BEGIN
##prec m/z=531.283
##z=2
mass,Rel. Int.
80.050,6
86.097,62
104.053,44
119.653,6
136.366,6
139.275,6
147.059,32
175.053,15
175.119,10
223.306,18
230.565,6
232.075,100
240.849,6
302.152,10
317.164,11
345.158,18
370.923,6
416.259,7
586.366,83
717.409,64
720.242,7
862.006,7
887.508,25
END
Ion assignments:
175.119,y1
416.259,y3
586.366,y5
717.409,y6
887.508,y8
175.053,b1
232.075,b2
345.158,b3
147.059,a1
317.164,a3
302.152,GLM internal
86.097,imm L/I
104.053,imm M
Top candidate: (carb)-MGLMGIQLR
Assignment confidence: fairly confident
Mods: carbamylation on the N-terminus; Monoisotopic mass: 1060.5522 Da; Bond coverage: 6 of 8; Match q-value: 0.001; Species: Nitrososphaera viennensis; Measured neutral mass: 1060.551 Da; Order not fixed by the main ion series: G5-I6, Q7-L8

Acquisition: Origin (species): Nitrososphaera viennensis EN76. Enzyme used for proteolysis: trypsin. Measured on Q Exactive Plus. Fragments with a clear isotope pattern were recalculated as singly charged ions.